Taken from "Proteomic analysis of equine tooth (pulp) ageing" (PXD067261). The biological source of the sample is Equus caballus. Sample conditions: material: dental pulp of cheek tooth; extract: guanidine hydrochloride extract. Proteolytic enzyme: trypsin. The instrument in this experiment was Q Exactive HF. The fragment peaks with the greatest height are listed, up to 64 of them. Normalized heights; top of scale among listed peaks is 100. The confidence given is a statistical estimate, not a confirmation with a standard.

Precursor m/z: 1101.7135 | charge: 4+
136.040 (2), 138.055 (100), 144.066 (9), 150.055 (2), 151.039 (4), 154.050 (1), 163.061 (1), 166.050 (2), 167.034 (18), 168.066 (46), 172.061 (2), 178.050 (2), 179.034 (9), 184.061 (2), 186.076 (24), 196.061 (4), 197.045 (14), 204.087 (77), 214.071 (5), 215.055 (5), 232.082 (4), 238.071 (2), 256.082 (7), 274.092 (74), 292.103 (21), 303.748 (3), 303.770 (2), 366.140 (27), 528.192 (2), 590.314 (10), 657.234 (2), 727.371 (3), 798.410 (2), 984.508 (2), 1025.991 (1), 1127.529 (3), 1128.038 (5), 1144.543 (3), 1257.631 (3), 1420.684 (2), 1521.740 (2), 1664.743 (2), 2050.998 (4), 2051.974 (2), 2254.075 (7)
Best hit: SSLNQTYIC[Carbamidomethyl]SVAHPASSTK carrying about 2353 Da of N-glycan of unsettled composition
Confidence: fairly high
Measured neutral mass: 4402.825 Da
Annotated peaks: [(138.055, "HexNAc fragment"), (204.087, "HexNAc"), (168.066, "HexNAc-2H2O"), (366.140, "HexHexNAc"), (186.076, "HexNAc-H2O"), (590.314, "y6"), (144.066, "HexNAc fragment"), (2254.075, "Y1"), (2050.998, "Y0"), (1144.543, "y11"), (1257.631, "y12"), (1127.529, "y11-17"), (727.371, "y7"), (528.192, "Hex2HexNAc"), (798.410, "y8"), (1420.684, "y13"), (1521.740, "y14"), (984.508, "y10"), (1025.991, "Y0(2+)")]